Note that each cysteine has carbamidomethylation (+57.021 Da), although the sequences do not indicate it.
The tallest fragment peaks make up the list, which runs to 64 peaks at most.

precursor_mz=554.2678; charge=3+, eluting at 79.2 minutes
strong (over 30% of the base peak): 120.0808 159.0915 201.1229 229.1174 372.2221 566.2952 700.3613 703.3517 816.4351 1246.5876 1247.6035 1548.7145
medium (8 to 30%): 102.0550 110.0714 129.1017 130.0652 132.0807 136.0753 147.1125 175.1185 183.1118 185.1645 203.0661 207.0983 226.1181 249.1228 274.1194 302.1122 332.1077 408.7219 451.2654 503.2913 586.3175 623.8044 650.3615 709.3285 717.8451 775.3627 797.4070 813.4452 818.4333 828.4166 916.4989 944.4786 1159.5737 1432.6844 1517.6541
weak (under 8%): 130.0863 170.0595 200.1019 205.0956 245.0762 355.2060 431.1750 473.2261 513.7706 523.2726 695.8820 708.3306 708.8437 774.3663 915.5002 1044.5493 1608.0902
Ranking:
* IDWSDEVLHDIYR | 0.99
Chemical formula: C75H109N19O24 | Bonds covered: 11 of 12 | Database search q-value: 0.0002
Interpreted peaks: 102.0550 imm(E), 110.0714 imm(H), 136.0753 imm(Y), 159.0915 imm(W), 175.1185 y1, 201.1229 a2, 203.0661 int SD, 229.1174 b2, 245.0762 int DE, 274.1194 int WS, 302.1122 int DW, 332.1077 int SDE, 408.7219 y6++, 431.1750 int SDEV, 451.2654 y3, 513.7706 y8-H2O++, 566.2952 y4, 623.8044 y10++, 703.3517 y5, 708.3306 y11-NH3++, 774.3663 y12++, 816.4351 y6, 915.5002 y7, 1044.5493 y8, 1159.5737 y9, 1432.6844 y11

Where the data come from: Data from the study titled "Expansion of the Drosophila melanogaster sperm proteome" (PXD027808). The origin of the sample is Drosophila melanogaster. Protease: trypsin. Mass spectrometer used: Q Exactive.